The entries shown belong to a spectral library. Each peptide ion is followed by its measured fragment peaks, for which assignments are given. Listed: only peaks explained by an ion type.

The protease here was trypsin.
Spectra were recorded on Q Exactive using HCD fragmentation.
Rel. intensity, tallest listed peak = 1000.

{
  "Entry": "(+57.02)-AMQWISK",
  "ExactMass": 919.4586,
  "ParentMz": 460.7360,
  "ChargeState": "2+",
  "masses": [101.0715, 104.0534, 129.0664, 129.1026, 130.0867, 147.1130, 159.0940, 216.1351, 232.1122, 234.1451, 260.1073, 287.1494, 315.1460, 347.2297, 388.1628, 428.2296, 446.1862, 533.3098, 574.2458, 643.3573, 644.3444, 661.3691, 792.4091],
  "heights": [1000, 201, 97, 344, 171, 297, 77, 94, 363, 490, 235, 67, 181, 281, 137, 91, 144, 368, 64, 224, 382, 470, 354],
  "assignment": ["a1", "immonium M", "b1", "y1-H2O", "y1-NH3", "y1", "immonium W", "y2-H2O", "a2", "y2", "b2", "int. QW-CO", "int. QW", "y3", "b3", "int. QWI", "int. MQW", "y4", "b4", "y5-H2O", "y5-NH3", "y5", "y6"]
}
Confidence: 85%

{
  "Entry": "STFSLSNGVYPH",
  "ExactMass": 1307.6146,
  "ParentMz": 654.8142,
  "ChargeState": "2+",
  "masses": [110.0719, 120.0812, 136.0759, 156.0771, 161.0923, 171.0766, 173.1292, 189.0873, 201.1237, 221.1288, 235.1175, 249.1230, 253.1301, 259.1051, 271.1408, 318.1460, 336.1544, 358.1715, 398.1835, 405.1768, 416.1936, 423.1887, 515.2638, 518.2616, 572.2822, 686.3285, 756.3332, 773.3591, 886.4467, 955.4601, 956.4502, 973.4731, 1120.5422],
  "heights": [112, 1000, 62, 457, 180, 98, 69, 248, 59, 53, 256, 36, 942, 18, 38, 243, 63, 52, 42, 140, 314, 83, 15, 19, 144, 124, 38, 418, 142, 18, 43, 277, 114],
  "assignment": ["immonium H", "immonium F", "immonium Y", "y1", "a2", "b2-H2O", "int. SL-CO", "b2", "int. SL", "int. TF-CO", "y2-H2O", "int. TF", "y2", "int. SNG", "int. NGV", "b3-H2O", "b3", "int. SNGV", "y3-H2O", "b4-H2O", "y3", "b4", "y4", "b5-H2O", "y5", "y6", "y7-NH3", "y7", "y8", "y9-H2O", "y9-NH3", "y9", "y10"]
}
Confidence: 99%

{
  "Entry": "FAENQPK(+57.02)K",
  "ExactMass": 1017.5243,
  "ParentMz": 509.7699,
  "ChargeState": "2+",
  "masses": [101.0714, 102.0549, 120.0812, 129.1026, 130.0868, 147.1130, 173.0923, 191.1183, 201.0868, 219.1133, 226.0825, 243.1094, 244.0927, 283.1771, 332.2303, 348.1559, 392.2032, 400.7202, 429.2827, 436.2362, 539.3336, 540.3199, 654.3552, 671.3826, 782.4213, 783.4070, 800.4276, 854.4465, 871.4631],
  "heights": [23, 21, 1000, 78, 95, 128, 50, 529, 64, 300, 19, 21, 20, 150, 52, 67, 50, 26, 471, 65, 25, 71, 25, 169, 85, 76, 314, 22, 191],
  "assignment": ["immonium Q", "immonium E", "immonium F", "y1-H2O", "y1-NH3", "y1", "int. AE-CO", "a2", "int. AE", "b2", "int. EN-H2O", "int. NQ", "int. EN", "int. PK(+57.02)", "y2", "b3", "y6-NH3++", "y6++", "y3", "y7++", "y4-H2O", "y4-NH3", "y5-NH3", "y5", "y6-H2O", "y6-NH3", "y6", "y7-NH3", "y7"]
}
Confidence: 90%